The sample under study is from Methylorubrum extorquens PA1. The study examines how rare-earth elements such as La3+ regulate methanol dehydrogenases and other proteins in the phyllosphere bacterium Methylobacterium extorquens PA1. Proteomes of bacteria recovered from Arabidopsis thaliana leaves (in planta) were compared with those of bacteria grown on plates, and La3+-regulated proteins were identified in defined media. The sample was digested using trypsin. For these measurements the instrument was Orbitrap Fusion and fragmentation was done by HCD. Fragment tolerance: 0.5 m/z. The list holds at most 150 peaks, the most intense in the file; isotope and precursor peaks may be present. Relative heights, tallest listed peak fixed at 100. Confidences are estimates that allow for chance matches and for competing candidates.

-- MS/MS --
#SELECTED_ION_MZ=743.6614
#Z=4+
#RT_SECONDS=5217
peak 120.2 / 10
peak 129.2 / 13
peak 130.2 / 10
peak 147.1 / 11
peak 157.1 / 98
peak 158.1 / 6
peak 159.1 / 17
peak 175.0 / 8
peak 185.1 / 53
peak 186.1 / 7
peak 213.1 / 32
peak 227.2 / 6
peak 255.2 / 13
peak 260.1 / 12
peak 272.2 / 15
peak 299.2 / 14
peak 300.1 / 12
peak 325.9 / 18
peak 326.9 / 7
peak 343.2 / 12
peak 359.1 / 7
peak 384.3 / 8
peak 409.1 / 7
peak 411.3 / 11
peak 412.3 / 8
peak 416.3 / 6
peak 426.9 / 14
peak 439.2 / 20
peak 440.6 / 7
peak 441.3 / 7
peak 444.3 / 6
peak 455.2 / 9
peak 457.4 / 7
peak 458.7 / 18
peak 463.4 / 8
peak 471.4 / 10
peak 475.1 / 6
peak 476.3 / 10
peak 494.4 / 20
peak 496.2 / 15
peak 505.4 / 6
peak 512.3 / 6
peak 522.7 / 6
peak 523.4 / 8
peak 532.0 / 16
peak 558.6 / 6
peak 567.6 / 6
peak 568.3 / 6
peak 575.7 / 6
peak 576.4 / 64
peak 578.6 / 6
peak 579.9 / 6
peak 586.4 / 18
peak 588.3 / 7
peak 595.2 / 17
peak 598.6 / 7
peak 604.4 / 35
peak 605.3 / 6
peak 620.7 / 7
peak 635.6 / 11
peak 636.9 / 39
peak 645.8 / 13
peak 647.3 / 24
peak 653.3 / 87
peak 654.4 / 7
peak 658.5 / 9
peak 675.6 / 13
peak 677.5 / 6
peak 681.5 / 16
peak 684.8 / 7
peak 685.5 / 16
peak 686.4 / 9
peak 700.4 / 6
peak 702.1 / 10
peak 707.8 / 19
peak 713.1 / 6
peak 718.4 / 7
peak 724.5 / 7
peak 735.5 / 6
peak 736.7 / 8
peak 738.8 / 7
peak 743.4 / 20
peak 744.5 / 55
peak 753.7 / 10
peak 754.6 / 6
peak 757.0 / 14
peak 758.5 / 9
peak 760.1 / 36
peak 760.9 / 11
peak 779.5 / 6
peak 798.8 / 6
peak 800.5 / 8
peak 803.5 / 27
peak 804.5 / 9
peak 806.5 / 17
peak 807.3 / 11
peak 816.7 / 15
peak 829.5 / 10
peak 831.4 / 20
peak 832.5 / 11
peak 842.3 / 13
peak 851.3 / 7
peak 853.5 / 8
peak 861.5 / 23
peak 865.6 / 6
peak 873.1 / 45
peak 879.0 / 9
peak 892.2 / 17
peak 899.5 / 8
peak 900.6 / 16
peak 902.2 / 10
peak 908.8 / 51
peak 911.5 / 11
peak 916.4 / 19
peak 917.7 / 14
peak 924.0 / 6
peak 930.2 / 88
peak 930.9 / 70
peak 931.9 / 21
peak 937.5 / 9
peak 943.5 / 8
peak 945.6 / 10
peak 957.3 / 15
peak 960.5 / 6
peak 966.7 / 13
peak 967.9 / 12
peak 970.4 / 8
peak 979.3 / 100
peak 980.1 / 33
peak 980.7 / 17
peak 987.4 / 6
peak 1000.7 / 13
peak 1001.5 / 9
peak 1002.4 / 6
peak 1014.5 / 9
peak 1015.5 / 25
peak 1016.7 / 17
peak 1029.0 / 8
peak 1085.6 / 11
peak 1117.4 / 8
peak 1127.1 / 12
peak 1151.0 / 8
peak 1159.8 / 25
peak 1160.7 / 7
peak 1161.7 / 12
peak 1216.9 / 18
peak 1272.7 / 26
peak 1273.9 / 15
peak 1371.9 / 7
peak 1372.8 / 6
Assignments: [(147.1, "y1 +K"), (260.1, "y2 +I"), (444.3, "y4 +LA"), (829.5, "y7 +KEQ"), (943.5, "y8 +N"), (1272.7, "y11 +IDT"), (636.9, "y11^2"), (1371.9, "y12 +V"), (760.1, "y13^2 +F"), (816.7, "y14^2 +L"), (873.1, "y15^2 +L"), (979.3, "y17^2 +PD"), (653.3, "y17^3"), (1085.6, "y20^2 +GGV"), (1216.9, "y22^2 +DM[Oxidation]"), (185.1, "b2 +AL"), (299.2, "b4 +GG"), (916.4, "b10"), (458.7, "b10^2"), (1015.5, "b11 +V"), (157.1, "a2"), (930.2, "y26^3 or y16^2"), (120.2, "imm(F)"), (1016.7, "b11 13C"), (1372.8, "y12 13C")]
Peptide call: ALGGIKDM[Oxidation]GGVPDLLFVIDTNKEQLAIK
Reliability: 99%
Molecular formula: C133H223N33O41S | Mass error: +2.2 ppm | Bonds covered: 16 of 27 | Protein: Small ribosomal subunit protein uS2 (rpsB, A9W4G3) | Taxon: Methylorubrum extorquens | Measured neutral mass: 2970.616 Da